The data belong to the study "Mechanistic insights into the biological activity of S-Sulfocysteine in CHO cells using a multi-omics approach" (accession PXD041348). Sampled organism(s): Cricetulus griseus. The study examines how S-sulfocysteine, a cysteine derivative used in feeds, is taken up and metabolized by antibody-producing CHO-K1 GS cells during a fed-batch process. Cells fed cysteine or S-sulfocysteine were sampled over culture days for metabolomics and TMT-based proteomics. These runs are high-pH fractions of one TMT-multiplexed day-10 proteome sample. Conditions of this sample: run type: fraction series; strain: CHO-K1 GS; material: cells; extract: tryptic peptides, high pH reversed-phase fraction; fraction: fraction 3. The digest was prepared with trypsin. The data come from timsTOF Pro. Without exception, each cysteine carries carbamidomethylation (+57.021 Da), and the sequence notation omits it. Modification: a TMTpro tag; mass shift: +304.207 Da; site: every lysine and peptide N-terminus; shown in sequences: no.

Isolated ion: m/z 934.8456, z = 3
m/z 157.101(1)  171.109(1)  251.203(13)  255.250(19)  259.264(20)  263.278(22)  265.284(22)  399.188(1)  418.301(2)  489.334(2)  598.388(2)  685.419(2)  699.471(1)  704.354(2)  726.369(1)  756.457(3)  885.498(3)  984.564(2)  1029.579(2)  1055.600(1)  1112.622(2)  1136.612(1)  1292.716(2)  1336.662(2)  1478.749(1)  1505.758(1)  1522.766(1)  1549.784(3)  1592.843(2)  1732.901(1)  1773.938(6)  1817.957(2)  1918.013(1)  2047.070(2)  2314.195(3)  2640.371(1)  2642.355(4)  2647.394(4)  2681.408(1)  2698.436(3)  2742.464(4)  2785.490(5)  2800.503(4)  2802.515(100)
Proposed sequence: LAPITNDPTEAAAVGAVEASFK and a sodium ion in place of a proton (+21.982 Da), position not fixed by the fragments (40%)
Precursor neutral mass: 2801.515 Da
Fragment ions: 418.30: b(1)+; 489.33: b(2)+; 598.39: y(2)+; 685.42: y(3)+; 699.47: b(4)+; 756.46: y(4)+; 885.50: y(5)+; 984.56: y(6)+; 1029.58: b(7)+; 1055.60: y(7)+; 1112.62: y(8)+; 1773.94: y(15)+; 1918.01: b(17)+; 2047.07: b(18)+; 2314.20: y(20)+; 2802.52: parent+